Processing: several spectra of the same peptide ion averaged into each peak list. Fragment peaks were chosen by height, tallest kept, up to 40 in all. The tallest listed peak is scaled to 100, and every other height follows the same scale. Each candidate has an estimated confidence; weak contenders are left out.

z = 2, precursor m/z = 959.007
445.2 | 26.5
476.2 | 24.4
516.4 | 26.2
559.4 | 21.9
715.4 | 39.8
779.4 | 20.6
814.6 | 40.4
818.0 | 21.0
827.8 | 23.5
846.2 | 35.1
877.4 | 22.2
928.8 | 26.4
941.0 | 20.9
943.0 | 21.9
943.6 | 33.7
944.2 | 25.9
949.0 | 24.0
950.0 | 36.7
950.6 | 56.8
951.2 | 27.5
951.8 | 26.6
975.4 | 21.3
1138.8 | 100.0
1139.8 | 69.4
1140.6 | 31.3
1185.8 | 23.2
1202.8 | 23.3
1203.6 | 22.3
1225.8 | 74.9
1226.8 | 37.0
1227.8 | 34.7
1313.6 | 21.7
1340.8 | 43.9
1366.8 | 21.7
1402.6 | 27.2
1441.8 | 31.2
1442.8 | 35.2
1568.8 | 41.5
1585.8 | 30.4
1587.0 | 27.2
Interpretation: FTQVTDSPVQVQAAINAK
P(correct): 0.99
Mods: none
Residues whose order the peaks leave open: F1-V4, P8-Q10, Q12-A13, N16-K18
Matched peaks:
445.2: y4
516.4: y5
715.4: y7
814.6: y8
1138.8: y11
1225.8: y12
1340.8: y13
1441.8: y14
476.2: b4
779.4: b7
1202.8: b11
1585.8: b15
559.4: b5-H2O
950.0: parent-H2O²⁺
1139.8: y11 iso1
1226.8: y12 iso1
1442.8: y14 iso1
1587.0: b15 iso1

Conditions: Sample: Danio rerio. The spectra were recorded with CID fragmentation. Fragment masses are of low resolution, good to about 0.5 m/z.